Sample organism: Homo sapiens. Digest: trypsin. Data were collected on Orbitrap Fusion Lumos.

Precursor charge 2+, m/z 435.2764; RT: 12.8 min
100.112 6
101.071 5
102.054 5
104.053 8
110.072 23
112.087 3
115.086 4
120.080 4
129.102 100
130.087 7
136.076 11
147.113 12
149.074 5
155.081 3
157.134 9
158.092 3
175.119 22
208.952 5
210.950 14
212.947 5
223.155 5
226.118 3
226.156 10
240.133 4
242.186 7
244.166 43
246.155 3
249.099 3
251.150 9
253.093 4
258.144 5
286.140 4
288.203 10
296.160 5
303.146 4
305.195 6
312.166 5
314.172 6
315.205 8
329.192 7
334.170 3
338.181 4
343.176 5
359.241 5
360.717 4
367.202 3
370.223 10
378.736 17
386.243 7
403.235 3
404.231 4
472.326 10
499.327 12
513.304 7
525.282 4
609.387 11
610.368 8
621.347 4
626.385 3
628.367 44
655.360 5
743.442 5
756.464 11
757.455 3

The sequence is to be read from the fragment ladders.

The precursor ion at m/z 435.2764 carries charge 2+, so its neutral mass is 868.538 Da.

y series (read from the C-terminus; start 19.018, water plus a proton):
y1 147.113: +128.095 = K
y2 244.166: +97.053 = P
y3 315.205: +71.039 = A
y4 386.243: +71.038 = A
y5 499.327: +113.084 = L/I
y6 628.367: +129.040 = E
y7 756.464: +128.097 = K
Gap from the last y ion to MH+: 113.08 = L/I

b ions, from the N-terminus, starting at a proton (1.007):
b2 242.186: +241.179 = maybe K + L/I; order not shown
b 626.385: +384.199 = an unassigned stretch
The gap from the last b ion to the whole peptide (MH+, less water) is 225.15, which corresponds to maybe K + P; order not shown

The peptide assignment is LKELAAPK, for which the calculated mass is 868.538 Da. Note that the steps do not separate L from I.

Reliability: confident, 99%
Peak labels: {"y1": 147.11, "y2": 244.17, "y3": 315.21, "y4": 386.24, "y5": 499.33, "y6": 628.37, "y7": 756.46, "y7++": 378.74, "b2": 242.19, "b6": 626.39, "y1-H2O": 129.10, "y1-NH3": 130.09, "y2-H2O": 226.16, "y6-H2O": 610.37, "y7-NH3++": 370.22, "int AAP": 240.13, "int ELA-H2O": 296.16, "int ELA": 314.17, "imm. E": 102.05}